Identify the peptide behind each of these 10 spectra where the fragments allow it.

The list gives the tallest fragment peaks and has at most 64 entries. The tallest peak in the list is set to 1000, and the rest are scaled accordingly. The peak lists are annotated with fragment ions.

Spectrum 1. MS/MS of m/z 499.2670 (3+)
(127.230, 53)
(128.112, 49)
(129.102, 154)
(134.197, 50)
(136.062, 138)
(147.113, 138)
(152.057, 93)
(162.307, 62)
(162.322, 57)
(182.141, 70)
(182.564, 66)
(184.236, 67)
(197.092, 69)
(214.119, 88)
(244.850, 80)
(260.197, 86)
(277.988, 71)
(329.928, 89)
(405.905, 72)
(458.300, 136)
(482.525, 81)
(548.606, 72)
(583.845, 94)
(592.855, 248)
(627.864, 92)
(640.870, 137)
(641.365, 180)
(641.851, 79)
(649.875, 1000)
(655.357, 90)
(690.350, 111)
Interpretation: unidentified

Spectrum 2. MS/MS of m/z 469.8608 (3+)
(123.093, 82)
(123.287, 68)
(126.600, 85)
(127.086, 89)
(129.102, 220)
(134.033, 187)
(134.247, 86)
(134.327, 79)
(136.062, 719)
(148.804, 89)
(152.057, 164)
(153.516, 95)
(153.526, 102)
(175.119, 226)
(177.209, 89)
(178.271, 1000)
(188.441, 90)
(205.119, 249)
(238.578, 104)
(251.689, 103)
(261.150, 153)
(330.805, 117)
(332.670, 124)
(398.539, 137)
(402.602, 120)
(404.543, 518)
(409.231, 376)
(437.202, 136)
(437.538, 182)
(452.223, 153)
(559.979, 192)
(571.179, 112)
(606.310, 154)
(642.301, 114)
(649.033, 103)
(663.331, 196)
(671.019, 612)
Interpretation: no peptide assigned

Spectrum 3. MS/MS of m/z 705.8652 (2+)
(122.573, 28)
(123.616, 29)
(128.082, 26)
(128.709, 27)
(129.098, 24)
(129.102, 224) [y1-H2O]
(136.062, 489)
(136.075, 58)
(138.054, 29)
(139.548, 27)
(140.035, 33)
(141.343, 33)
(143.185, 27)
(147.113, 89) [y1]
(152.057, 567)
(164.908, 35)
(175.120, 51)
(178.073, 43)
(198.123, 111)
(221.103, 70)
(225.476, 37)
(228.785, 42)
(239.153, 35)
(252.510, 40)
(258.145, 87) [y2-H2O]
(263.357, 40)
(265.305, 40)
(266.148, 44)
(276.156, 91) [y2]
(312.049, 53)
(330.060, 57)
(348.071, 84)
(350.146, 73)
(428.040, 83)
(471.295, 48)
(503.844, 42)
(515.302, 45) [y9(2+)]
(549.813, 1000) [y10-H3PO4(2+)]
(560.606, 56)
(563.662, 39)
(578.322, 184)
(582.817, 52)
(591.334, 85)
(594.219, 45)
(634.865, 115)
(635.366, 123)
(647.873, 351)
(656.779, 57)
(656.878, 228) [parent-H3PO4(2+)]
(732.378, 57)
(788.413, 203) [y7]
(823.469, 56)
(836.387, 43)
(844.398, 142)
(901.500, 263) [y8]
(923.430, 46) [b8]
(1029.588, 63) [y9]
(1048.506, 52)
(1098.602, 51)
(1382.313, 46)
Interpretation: ITS[Phospho]KIDANVIEK
Probability correct: 0.95
Competing matches: IT[Phospho]SKIDANVIEK, 0.05
Mods: phosphorylation on S3; Calculated monoisotopic mass: 1409.7167 Da

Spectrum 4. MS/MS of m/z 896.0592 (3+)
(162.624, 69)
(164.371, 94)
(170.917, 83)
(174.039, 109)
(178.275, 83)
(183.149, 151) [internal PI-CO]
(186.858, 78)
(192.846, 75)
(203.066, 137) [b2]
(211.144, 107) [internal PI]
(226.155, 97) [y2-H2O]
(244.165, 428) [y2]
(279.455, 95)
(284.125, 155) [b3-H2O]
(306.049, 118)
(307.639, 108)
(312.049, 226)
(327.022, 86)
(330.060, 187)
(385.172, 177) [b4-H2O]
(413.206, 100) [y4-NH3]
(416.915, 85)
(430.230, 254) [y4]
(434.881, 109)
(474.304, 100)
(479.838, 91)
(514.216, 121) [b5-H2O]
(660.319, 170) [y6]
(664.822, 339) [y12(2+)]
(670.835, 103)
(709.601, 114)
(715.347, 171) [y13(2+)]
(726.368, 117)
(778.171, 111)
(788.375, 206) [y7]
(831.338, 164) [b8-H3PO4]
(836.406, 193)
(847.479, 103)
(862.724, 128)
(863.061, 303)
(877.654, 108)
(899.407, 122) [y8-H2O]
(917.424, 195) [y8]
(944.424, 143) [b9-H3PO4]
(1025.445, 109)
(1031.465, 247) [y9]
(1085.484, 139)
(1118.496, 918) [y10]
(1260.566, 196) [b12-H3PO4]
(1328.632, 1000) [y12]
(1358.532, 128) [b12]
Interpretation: DSVTETES[Phospho]ISQTPISNEQTEGEPK
Probability correct: 0.40
Competing matches: DSVT[Phospho]ETESISQTPISNEQTEGEPK, 0.25; DS[Phospho]VTETESISQTPISNEQTEGEPK, 0.10; DSVTETESIS[Phospho]QTPISNEQTEGEPK, 0.10

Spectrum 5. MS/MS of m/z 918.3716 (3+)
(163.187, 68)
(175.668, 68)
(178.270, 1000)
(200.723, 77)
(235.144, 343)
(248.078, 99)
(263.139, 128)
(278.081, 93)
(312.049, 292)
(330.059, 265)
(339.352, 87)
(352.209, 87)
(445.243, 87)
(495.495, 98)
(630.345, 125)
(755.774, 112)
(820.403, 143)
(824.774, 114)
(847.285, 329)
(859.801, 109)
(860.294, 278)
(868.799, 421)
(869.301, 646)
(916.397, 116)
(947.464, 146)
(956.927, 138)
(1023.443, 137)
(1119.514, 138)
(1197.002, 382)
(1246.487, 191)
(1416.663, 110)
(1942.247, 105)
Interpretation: none found

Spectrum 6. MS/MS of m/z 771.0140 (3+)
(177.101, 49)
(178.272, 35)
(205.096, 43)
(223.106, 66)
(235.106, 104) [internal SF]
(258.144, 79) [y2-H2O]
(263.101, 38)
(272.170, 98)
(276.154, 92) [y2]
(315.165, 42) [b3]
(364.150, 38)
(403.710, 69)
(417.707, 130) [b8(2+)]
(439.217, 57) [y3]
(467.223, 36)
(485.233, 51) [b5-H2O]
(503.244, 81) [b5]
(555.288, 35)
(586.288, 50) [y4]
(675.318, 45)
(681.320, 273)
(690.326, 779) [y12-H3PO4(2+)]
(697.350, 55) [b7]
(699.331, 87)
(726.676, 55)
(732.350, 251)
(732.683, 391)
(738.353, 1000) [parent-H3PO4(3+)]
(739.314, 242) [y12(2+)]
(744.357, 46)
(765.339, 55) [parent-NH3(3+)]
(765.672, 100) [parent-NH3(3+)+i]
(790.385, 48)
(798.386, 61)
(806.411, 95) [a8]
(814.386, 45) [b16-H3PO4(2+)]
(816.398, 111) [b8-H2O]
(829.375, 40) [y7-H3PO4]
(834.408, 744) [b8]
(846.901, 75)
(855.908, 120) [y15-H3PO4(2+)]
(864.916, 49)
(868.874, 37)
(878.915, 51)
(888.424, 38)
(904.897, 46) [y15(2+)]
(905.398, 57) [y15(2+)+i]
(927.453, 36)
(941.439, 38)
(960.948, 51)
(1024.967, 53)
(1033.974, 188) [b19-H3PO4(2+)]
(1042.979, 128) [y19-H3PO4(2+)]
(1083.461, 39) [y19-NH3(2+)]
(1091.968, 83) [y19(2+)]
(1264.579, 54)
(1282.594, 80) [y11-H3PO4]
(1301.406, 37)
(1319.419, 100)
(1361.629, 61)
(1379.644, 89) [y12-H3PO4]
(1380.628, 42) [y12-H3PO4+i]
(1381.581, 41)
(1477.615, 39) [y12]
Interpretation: KGESTPPHPPENLS[Phospho]SSFYEK
Probability correct: 0.55
Competing matches: KGESTPPHPPENLSS[Phospho]SFYEK, 0.25; KGESTPPHPPENLSSS[Phospho]FYEK, 0.15

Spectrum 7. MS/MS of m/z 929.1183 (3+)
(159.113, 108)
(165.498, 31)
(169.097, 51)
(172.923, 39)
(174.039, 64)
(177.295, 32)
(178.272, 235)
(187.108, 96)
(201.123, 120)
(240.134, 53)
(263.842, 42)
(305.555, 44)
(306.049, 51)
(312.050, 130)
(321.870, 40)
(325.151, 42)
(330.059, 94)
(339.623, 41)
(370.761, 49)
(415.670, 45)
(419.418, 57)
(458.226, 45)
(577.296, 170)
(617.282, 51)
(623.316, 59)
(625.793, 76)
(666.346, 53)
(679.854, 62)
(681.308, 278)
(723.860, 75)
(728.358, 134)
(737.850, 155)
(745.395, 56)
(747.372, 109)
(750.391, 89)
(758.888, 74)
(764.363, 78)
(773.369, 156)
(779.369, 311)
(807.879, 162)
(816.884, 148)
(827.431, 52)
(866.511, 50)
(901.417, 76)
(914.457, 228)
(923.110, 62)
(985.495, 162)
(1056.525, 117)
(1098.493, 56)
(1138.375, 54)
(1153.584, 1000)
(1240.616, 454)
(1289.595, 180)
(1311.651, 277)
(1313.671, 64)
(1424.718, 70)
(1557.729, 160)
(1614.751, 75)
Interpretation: unassigned

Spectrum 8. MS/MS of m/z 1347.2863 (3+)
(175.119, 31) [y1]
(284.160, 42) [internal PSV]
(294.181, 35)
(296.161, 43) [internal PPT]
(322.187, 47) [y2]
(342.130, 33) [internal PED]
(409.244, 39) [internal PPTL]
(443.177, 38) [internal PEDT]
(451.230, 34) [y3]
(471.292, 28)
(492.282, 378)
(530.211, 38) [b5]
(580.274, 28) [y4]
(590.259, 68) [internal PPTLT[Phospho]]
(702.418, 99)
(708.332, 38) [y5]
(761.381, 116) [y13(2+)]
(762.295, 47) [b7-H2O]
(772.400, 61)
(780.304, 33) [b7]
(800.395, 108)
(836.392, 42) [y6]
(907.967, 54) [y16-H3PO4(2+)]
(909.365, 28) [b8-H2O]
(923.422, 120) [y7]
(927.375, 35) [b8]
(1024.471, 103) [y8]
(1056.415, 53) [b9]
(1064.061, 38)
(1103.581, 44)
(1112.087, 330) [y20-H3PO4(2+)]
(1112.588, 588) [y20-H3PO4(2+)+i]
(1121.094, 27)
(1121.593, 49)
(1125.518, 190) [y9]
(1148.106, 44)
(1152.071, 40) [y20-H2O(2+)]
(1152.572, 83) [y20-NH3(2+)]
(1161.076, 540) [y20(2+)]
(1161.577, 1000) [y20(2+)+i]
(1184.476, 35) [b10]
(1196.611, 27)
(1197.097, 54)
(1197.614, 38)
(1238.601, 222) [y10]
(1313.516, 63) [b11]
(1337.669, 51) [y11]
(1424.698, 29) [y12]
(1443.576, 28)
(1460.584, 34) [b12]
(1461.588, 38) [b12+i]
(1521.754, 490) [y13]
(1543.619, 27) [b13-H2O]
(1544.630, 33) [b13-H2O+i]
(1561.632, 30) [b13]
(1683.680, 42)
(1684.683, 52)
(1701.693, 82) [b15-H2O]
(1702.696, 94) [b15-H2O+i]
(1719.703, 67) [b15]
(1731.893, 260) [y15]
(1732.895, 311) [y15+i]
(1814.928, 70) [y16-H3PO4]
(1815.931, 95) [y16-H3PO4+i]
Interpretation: SPEDTSYFEQEFTSAPPTLT[Phospho]PLPSVLTTSQQEEFR
Probability correct: 0.98
Mods: phosphorylation on T20; Calculated monoisotopic mass: 4038.8300 Da

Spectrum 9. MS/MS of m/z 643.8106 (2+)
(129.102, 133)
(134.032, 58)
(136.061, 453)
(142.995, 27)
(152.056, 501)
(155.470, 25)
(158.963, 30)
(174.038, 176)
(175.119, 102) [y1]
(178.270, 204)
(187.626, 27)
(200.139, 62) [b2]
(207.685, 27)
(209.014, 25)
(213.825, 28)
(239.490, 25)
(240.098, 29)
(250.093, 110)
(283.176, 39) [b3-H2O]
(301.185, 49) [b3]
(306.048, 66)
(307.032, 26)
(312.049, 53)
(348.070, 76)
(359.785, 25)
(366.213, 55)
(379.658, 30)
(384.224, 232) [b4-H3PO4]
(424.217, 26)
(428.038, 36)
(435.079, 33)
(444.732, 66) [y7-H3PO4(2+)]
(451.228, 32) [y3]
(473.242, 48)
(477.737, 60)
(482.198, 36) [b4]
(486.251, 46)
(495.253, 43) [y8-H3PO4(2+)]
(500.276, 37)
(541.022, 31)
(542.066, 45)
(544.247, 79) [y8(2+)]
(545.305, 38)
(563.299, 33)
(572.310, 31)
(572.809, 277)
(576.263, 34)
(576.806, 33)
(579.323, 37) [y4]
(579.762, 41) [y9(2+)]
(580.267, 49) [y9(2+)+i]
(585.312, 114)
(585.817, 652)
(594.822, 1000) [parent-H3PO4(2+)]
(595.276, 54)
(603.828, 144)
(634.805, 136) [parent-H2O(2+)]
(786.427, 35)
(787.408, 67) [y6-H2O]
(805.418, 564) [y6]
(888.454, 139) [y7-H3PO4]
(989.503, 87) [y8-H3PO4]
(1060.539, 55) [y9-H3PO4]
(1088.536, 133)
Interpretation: KATT[Phospho]PEKFER
Probability correct: 0.99
Mods: phosphorylation on T4; Calculated monoisotopic mass: 1285.6068 Da

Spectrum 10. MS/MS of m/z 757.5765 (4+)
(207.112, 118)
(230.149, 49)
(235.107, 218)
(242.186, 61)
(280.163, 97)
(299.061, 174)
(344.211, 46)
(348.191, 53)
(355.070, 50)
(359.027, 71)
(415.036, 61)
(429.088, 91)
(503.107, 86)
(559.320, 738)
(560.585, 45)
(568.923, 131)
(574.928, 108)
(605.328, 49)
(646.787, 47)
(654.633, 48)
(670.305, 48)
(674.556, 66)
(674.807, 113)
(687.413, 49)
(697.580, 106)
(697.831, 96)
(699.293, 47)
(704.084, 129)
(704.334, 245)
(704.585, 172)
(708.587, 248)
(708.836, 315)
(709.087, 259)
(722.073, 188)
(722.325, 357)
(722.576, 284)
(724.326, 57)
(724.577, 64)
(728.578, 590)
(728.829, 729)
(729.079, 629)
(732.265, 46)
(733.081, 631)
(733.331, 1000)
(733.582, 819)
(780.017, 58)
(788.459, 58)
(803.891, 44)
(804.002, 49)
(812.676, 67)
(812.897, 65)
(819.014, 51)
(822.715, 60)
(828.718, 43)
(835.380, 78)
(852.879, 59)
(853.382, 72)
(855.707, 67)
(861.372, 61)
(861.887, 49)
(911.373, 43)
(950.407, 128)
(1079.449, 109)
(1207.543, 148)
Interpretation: none found

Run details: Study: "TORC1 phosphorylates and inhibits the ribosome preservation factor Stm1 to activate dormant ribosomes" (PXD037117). The study covers Saccharomyces cerevisiae and Homo sapiens. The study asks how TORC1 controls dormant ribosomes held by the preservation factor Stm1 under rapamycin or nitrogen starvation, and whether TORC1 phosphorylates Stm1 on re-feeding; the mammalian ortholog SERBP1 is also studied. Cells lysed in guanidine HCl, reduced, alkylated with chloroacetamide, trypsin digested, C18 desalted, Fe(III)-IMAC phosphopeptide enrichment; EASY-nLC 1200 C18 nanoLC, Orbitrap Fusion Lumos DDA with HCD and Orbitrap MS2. Instrument | Orbitrap Fusion Lumos.